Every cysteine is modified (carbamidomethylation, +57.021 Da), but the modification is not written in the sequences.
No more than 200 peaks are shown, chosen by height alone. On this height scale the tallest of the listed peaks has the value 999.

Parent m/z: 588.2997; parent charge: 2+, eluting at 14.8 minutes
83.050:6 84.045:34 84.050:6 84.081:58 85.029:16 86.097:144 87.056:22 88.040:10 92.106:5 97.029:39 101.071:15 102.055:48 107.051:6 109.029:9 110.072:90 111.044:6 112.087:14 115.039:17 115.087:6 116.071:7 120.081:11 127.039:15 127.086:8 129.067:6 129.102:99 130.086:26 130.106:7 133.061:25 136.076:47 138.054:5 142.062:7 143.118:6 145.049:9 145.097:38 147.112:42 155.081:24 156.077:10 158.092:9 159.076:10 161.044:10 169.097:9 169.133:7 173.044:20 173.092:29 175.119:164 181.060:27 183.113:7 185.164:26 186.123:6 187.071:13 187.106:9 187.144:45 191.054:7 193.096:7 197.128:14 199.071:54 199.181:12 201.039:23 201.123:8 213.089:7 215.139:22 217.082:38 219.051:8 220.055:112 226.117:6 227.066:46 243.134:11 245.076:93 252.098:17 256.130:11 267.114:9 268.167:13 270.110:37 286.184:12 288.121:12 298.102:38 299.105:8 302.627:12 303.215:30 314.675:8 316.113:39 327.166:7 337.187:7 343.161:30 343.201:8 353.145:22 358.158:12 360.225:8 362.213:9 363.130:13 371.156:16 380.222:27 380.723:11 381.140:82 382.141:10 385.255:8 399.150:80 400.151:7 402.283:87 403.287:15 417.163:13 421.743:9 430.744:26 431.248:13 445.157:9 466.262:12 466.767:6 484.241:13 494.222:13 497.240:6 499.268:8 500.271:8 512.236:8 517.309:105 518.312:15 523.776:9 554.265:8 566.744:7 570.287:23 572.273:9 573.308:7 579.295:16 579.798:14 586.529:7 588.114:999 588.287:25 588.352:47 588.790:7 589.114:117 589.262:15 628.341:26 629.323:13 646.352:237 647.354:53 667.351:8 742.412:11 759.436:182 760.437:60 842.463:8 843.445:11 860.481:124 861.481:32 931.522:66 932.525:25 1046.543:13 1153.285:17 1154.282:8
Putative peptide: EDATLEDVKR
Confidence in the match: 0.99
Not ruled out: none found
PTMs: none
Chemical formula: C48H82N14O20
Monoisotopic mass: 1174.5830 Da
Precursor error: +1.6 ppm
Share of listed intensity explained: 48%
Taxon: Plasmodium falciparum
Precursor neutral mass: 1174.585 Da
Residues whose order the peaks leave open: none
Peak identities: 84.045 Imm-E-H2O | 84.081 Imm-K-NH3 | 86.097 Imm-L/I | 88.040 Imm-D | 102.055 a1 | 112.087 Imm-R-NH3 | 145.097 AT-CO internal | 155.081 AT-H2O internal | 158.092 y1-NH3 | 159.076 DA-CO internal | 173.092 AT internal | 175.119 y1 | 187.071 DA internal | 187.144 TL-CO internal | 197.128 TL-H2O internal | 215.139 TL internal | 217.082 a2 | 227.066 b2-H2O | 243.134 LE internal | 245.076 b2 | 286.184 y2-NH3 | 288.121 a3 | 298.102 b3-H2O | 299.105 b3-H2O isotope | 303.215 y2 | 314.675 y5-H2O++ | 316.113 b3 | 358.158 LED internal | 380.222 y6++ | 380.723 y6++ isotope | 385.255 y3-NH3 | 399.150 b4-H2O | 400.151 b4-H2O isotope | 402.283 y3 | 403.287 y3 isotope | 417.163 b4 | 421.743 y7-H2O++ | 430.744 y7++ | 431.248 y7++ isotope | 466.262 y8++ | 466.767 y8++ isotope | 512.236 b5-H2O | 517.309 y4 | 518.312 y4 isotope | 523.776 y9++ | 579.295 parent-H2O++ | 579.798 parent-H2O++ isotope | 628.341 y5-H2O | 629.323 y5-NH3 | 646.352 y5 | 647.354 y5 isotope | 742.412 y6-NH3 | 759.436 y6 | 760.437 y6 isotope | 842.463 y7-H2O | 843.445 y7-NH3 | 860.481 y7 | 861.481 y7 isotope | 931.522 y8 | 932.525 y8 isotope | 1046.543 y9

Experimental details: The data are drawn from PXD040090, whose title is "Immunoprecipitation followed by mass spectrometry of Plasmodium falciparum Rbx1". The sample analysed here came from Plasmodium falciparum 3D7. Sample details: treatment: Myc-Trap immunoprecipitation; extract: anti-Myc immunoprecipitate eluate. For digestion, trypsin was used. Acquisition: HCD on Q Exactive HF.